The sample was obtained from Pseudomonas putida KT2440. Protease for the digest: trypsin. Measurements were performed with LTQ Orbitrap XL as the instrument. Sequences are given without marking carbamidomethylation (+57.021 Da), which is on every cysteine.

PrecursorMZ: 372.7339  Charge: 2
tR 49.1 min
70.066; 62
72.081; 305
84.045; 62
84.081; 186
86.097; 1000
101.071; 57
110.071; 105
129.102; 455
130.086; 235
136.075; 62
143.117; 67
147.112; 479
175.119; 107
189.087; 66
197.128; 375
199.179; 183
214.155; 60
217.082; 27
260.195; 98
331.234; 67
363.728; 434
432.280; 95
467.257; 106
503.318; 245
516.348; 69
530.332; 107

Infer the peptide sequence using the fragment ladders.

The neutral mass is 743.453 Da for the 2+ precursor at m/z 372.7339.

y series, C-terminal residue first, counted from water plus a proton (19.018):
y1 147.112: +128.094 = K
y2 260.195: +113.083 = L/I
y3 331.234: +71.039 = A
y4 432.280: +101.046 = T
y5 503.318: +71.038 = A
Whole peptide (MH+) minus the last y ion: 241.14 = a gap that may be L/I + Q (this step gives no order)

Reading, N- to C-terminus: <241.14>ATALK (unresolved stretches are given as masses). L stands for leucine or isoleucine, which have the same mass.

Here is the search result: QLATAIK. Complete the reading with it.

QL accounts for the 241.14 gap (calc. 241.143).
Peptide mass: 743.454 Da (calculated).

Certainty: confident
What each peak is:
86.10	L/I immonium
147.11	y(1)
129.10	y(1)-H2O
363.73	precursor-H2O++
503.32	y(5)
130.09	y(1)-NH3
84.08	K-NH3 immonium
467.26	b(5)-H2O
260.20	y(2)
432.28	y(4)
331.23	y(3)
84.05	Q-NH3 immonium
214.16	a(2)
101.07	a(1)